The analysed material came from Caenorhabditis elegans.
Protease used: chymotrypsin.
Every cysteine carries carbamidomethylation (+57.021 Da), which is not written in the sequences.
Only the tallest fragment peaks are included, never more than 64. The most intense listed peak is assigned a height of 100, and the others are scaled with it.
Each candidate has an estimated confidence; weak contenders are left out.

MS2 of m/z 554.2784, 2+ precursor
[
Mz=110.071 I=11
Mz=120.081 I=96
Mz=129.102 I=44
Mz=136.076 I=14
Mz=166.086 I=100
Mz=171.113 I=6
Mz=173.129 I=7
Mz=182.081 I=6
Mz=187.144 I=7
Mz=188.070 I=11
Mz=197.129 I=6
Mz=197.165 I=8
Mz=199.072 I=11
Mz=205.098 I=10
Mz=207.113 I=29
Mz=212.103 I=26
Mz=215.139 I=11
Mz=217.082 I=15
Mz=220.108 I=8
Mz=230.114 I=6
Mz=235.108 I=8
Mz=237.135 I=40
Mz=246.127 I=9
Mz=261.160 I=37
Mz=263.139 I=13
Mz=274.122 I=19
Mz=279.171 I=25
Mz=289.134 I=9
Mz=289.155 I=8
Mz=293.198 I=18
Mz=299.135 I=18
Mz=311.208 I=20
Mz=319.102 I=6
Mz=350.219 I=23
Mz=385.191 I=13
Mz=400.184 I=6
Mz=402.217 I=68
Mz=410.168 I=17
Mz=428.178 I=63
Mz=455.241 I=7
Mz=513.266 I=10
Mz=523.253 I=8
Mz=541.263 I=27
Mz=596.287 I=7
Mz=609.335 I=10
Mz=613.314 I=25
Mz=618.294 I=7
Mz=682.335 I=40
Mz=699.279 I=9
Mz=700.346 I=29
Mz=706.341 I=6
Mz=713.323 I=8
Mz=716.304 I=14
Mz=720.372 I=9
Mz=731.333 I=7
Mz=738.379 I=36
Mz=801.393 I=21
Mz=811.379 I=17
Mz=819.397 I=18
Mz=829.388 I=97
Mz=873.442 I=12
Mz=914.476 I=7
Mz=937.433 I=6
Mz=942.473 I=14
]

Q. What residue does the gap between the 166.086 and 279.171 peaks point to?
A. The two peaks differ by 113.085; this matches leucine or isoleucine (L/I), residue mass 113.084.

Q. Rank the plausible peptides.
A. KCIPNSEIF
ID confidence: 99%

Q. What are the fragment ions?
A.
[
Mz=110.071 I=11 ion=n/a
Mz=120.081 I=96 ion=immonium F
Mz=129.102 I=44 ion=n/a
Mz=136.076 I=14 ion=n/a
Mz=166.086 I=100 ion=y1
Mz=171.113 I=6 ion=n/a
Mz=173.129 I=7 ion=n/a
Mz=182.081 I=6 ion=n/a
Mz=187.144 I=7 ion=n/a
Mz=188.070 I=11 ion=n/a
Mz=197.129 I=6 ion=n/a
Mz=197.165 I=8 ion=n/a
Mz=199.072 I=11 ion=int SE-18
Mz=205.098 I=10 ion=n/a
Mz=207.113 I=29 ion=n/a
Mz=212.103 I=26 ion=int PN
Mz=215.139 I=11 ion=n/a
Mz=217.082 I=15 ion=int SE
Mz=220.108 I=8 ion=n/a
Mz=230.114 I=6 ion=n/a
Mz=235.108 I=8 ion=n/a
Mz=237.135 I=40 ion=n/a
Mz=246.127 I=9 ion=int CI-28
Mz=261.160 I=37 ion=y2-18
Mz=263.139 I=13 ion=n/a
Mz=274.122 I=19 ion=int CI
Mz=279.171 I=25 ion=y2
Mz=289.134 I=9 ion=b2
Mz=289.155 I=8 ion=n/a
Mz=293.198 I=18 ion=n/a
Mz=299.135 I=18 ion=int PNS
Mz=311.208 I=20 ion=n/a
Mz=319.102 I=6 ion=n/a
Mz=350.219 I=23 ion=n/a
Mz=385.191 I=13 ion=b3-17
Mz=400.184 I=6 ion=n/a
Mz=402.217 I=68 ion=b3
Mz=410.168 I=17 ion=n/a
Mz=428.178 I=63 ion=int PNSE
Mz=455.241 I=7 ion=n/a
Mz=513.266 I=10 ion=n/a
Mz=523.253 I=8 ion=n/a
Mz=541.263 I=27 ion=int PNSEI
Mz=596.287 I=7 ion=b5-17
Mz=609.335 I=10 ion=n/a
Mz=613.314 I=25 ion=b5
Mz=618.294 I=7 ion=n/a
Mz=682.335 I=40 ion=b6-18
Mz=699.279 I=9 ion=n/a
Mz=700.346 I=29 ion=b6
Mz=706.341 I=6 ion=y6
Mz=713.323 I=8 ion=n/a
Mz=716.304 I=14 ion=n/a
Mz=720.372 I=9 ion=n/a
Mz=731.333 I=7 ion=n/a
Mz=738.379 I=36 ion=n/a
Mz=801.393 I=21 ion=a7
Mz=811.379 I=17 ion=b7-18
Mz=819.397 I=18 ion=n/a
Mz=829.388 I=97 ion=b7
Mz=873.442 I=12 ion=n/a
Mz=914.476 I=7 ion=a8
Mz=937.433 I=6 ion=n/a
Mz=942.473 I=14 ion=b8
]

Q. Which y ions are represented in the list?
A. y1, y2 and y6.

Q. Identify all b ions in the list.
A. b2, b3, b5, b6, b7 and b8.

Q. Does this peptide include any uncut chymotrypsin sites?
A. No missed sites.